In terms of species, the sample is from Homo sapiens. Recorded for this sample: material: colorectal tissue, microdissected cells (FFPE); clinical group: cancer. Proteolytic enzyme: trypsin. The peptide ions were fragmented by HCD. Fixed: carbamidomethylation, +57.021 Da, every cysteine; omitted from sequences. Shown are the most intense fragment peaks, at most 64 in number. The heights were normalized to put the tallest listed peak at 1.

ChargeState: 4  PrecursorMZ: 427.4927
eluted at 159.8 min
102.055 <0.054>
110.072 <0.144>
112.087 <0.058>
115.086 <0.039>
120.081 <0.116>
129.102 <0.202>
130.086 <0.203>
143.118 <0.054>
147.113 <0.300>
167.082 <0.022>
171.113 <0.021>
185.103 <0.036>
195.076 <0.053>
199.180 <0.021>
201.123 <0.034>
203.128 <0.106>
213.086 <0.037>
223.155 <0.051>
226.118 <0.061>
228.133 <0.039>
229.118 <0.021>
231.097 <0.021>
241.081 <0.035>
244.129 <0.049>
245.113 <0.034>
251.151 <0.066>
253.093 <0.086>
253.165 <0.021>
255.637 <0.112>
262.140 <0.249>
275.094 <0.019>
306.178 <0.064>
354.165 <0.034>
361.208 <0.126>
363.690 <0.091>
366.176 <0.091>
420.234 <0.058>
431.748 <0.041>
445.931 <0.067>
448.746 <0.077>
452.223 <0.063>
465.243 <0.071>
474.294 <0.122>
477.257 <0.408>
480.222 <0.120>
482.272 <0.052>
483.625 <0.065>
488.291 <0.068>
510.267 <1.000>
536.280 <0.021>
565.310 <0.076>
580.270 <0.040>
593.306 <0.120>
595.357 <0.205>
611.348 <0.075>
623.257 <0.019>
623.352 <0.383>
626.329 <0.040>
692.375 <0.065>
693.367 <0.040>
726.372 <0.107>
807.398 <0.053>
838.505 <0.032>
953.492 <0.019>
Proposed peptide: EELRLLGGLDHIVDK - 0.99
Modifications: none | Calculated mass: 1705.9363 Da | Protein's organism: Homo sapiens
Explained peaks: y1 +K = 147.11, y2 +D = 262.14, y3 +V = 361.21, y4 +I = 474.29, y5 +H = 611.35, y5²⁺ = 306.18, y6 +D = 726.37, y6²⁺ = 363.69, y7²⁺ +L = 420.23, y8²⁺ +G = 448.75, y9 +G = 953.49, y9²⁺ = 477.26, y12³⁺ +RLL = 445.93, y13³⁺ +L = 483.63, y1-H2O = 129.10, y1-NH3 = 130.09, y2-H2O = 244.13, y2-NH3 = 245.11, b2-H2O = 241.08, b3-H2O = 354.17, b4-H2O = 510.27, b4-H2O²⁺ = 255.64, b5-H2O = 623.35, a1 = 102.06, a2 = 231.10, LG-CO internal = 143.12, LG internal = 171.11, LD-CO internal = 201.12, HI-CO internal = 223.16, LGG internal = 228.13, LD internal = 229.12, HI internal = 251.15, DH internal = 253.09, LDH internal = 366.18, DHIV internal = 465.24, H immonium = 110.07, R-NH3 immonium = 112.09